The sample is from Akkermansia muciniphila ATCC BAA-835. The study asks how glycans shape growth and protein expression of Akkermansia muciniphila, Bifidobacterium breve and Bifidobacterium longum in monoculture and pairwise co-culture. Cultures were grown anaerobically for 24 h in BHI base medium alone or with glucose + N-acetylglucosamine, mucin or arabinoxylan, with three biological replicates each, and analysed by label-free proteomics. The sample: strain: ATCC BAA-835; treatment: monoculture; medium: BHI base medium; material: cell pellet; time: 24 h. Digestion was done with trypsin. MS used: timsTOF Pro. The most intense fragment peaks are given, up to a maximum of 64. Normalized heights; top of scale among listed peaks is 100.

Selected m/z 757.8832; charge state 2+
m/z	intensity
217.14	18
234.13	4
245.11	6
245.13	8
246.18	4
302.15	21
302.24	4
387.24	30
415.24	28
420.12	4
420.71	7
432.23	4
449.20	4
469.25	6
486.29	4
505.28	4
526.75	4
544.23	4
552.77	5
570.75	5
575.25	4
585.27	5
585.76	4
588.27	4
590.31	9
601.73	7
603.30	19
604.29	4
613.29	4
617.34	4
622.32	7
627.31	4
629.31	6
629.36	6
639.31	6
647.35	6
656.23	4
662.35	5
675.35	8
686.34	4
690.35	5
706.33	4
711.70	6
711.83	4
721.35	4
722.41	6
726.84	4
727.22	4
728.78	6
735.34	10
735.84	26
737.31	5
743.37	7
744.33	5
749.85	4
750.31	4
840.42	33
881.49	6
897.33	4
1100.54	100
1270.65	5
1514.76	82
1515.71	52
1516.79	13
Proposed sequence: MLGLPYPGGPEIDR
ID confidence: high
Lower-ranked matches: none
Modified residues: none | Chemical formula: C68H107N17O20S | Monoisotopic mass: 1513.7599 Da | Backbone bonds with an ion: 6 of 13 | From protein: tRNA N6-adenosine threonylcarbamoyltransferase (tsaD, B2UQZ0) | Taxon: Akkermansia muciniphila | Neutral mass: 1513.752 Da
Fragment ions: 686.34 y6, 743.37 y7 +G, 840.42 y8 +P, 420.71 y8^2, 1100.54 y10 +PY, 1270.65 y12 +GL, 245.13 b2 +ML, 302.15 b3 +G, 415.24 b4 +L, 675.35 b6 +PY, 627.31 y12-NH3^2, 217.14 a2, 387.24 a4, 1514.76 parent